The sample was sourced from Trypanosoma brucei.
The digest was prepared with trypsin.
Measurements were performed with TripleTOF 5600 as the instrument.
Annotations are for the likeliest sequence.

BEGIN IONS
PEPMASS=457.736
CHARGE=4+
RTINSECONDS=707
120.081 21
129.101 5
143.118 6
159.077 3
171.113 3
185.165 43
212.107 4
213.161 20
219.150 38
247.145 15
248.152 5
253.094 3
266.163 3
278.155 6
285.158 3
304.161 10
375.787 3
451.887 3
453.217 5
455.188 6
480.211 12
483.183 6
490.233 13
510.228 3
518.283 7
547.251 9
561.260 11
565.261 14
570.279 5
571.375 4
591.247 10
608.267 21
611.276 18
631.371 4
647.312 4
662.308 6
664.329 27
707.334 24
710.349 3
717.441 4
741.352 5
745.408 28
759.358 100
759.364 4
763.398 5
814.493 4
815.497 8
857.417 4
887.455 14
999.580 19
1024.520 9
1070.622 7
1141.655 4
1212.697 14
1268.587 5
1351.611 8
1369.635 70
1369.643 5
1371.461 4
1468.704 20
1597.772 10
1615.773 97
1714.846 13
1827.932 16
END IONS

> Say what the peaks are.
304.161 [y2+ +ER], 490.233 [y4+ +GE], 561.260 [y5+ +A], 662.308 [y6+ +T], 759.364 [y7+ +P], 887.455 [y8+ +K], 1024.520 [y9+ +H], 570.279 [y10++ +D], 1268.587 [y11+ +E], 1369.635 [y12+ +T], 1468.704 [y13+ +V], 1615.773 [y14+ +F], 1714.846 [y15+ +V], 213.161 [b2+ +LV], 741.352 [y7-H2O+], 1351.611 [y12-H2O+], 1597.772 [y14-H2O+], 185.165 [a2+], 1827.932 [parent+], 219.150 [internal VF-CO], 247.145 [internal VF], 253.094 [internal DH], 266.163 [internal HK], 483.183 [internal TEDH], 510.228 [internal EDHK], 120.081 [imm. F]

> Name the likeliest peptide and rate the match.
1) LVFVTEDHKPTAGEER (0.99)
Apparently also in the isolation window: KFSDSVVQSDMK, 3+, precursor 457.56. Ions: 278.155 [y2+], 480.211 [y4+], 565.261 [b5+], 608.267 [y5+], 664.329 [b6+], 763.398 [b7+]